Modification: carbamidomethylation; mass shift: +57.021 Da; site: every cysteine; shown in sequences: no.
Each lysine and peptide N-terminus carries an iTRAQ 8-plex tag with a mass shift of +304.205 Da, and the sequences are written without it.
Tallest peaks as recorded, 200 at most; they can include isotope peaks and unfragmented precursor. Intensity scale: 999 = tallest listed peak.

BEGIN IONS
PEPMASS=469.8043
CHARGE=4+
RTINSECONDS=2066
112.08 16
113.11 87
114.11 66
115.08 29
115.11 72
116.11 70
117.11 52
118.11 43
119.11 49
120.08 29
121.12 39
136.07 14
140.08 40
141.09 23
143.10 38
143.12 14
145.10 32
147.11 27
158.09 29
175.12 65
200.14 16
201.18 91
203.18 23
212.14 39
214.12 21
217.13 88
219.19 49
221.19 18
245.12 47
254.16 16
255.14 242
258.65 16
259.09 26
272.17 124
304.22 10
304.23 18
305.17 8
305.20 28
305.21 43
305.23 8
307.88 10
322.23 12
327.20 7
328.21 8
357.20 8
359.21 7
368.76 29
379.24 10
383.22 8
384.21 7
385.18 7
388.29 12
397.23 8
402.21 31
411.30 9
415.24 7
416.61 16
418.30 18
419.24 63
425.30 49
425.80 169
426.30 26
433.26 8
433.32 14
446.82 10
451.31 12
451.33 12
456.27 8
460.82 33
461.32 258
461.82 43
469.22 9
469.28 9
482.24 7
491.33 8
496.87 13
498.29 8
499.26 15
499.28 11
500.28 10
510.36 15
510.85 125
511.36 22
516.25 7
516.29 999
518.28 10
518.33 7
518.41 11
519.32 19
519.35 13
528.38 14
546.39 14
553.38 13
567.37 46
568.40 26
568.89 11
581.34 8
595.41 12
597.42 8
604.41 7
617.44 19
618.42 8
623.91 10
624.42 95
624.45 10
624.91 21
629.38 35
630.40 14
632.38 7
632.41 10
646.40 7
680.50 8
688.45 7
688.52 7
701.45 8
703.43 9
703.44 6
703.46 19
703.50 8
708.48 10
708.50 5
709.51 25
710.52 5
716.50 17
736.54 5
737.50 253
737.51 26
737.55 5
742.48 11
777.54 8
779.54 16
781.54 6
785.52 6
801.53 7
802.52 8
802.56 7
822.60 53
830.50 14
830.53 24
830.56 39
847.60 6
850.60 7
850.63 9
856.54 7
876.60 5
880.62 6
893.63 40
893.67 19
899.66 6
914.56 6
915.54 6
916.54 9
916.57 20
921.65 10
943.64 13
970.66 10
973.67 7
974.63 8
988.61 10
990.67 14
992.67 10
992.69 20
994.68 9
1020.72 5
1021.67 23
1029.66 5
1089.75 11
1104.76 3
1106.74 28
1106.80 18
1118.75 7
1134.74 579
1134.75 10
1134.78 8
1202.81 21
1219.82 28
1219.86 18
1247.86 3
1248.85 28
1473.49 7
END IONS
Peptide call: KLAVNLIPFPR
Match confidence: 99%
PTMs: only the fixed ones
Formula: C75[13C]14H150N22[15N]2O19
Calculated monoisotopic mass: 1875.1919 Da
Precursor mass error: -2.1 ppm
Explained intensity: 59%
Observed mass: 1875.188 Da
Identified fragments: {"516.29": "y4", "1134.74": "b5", "461.32": "b3(2+)", "255.14": "y2-17", "425.80": "b2(2+)", "510.85": "b4(2+)", "272.17": "y2", "624.42": "b6(2+)", "113.11": "tag reporter", "115.11": "tag reporter", "116.11": "tag reporter", "114.11": "tag reporter", "175.12": "y1", "419.24": "y3", "822.60": "a2", "117.11": "tag reporter", "119.11": "tag reporter", "118.11": "tag reporter", "461.82": "b3(2+) 13C", "893.63": "a3", "121.12": "tag reporter", "629.38": "y5", "402.21": "y3-17", "737.51": "b1", "709.51": "a1", "214.12": "int. VN", "254.16": "y2-18", "258.65": "y4(2+)", "499.26": "y4-17", "742.48": "y6", "921.65": "b3", "850.60": "b2", "327.20": "int. VNL"}

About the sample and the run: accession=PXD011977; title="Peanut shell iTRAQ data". In terms of species, the sample is from Arachis hypogaea. Sample details: run type: fraction series; material: shell; extract: high-pH reversed-phase peptide fraction; itraq channels: mixed treatment conditions. The proteins had been digested by trypsin. Which instrument? TripleTOF 5600.